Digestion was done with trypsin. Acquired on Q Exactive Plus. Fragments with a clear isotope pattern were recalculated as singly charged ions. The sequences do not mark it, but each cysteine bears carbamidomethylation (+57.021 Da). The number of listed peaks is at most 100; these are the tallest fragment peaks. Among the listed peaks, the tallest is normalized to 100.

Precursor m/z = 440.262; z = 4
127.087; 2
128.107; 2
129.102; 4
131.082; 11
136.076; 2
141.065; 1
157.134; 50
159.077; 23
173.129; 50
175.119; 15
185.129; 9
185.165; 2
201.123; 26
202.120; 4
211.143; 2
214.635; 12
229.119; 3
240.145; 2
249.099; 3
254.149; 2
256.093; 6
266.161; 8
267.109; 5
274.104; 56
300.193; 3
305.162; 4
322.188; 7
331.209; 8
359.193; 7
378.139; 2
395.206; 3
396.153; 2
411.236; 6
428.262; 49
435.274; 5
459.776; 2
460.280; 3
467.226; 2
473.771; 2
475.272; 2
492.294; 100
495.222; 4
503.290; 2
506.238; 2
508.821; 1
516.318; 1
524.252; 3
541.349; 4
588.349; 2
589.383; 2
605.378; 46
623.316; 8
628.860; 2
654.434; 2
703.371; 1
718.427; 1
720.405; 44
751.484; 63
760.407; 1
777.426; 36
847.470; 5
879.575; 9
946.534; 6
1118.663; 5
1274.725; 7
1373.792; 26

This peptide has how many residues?
The peptide has 16 residues.

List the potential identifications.
AISLVEEHKPLLPGVR 0.99

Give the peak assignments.
157.13 = a2 | 175.12 = y1 | 185.13 = b2 | 214.64 = y4^2 | 254.15 = b3-18 | 300.19 = internal-SLV | 331.21 = y3 | 378.14 = internal-EEH-18 | 395.21 = internal-EHK | 396.15 = internal-EEH | 411.24 = y4-17 | 428.26 = y4 | 495.22 = internal-VEEH | 508.82 = y9^2 | 524.25 = internal-EEHK | 541.35 = y5 | 628.86 = y11-18^2 | 654.43 = y6 | 751.48 = y7 | 879.58 = y8 | 1274.73 = y11 | 1373.79 = y12

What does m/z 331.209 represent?
m/z 331.209 = y3; the last 3 residues (GVR), charge 1+.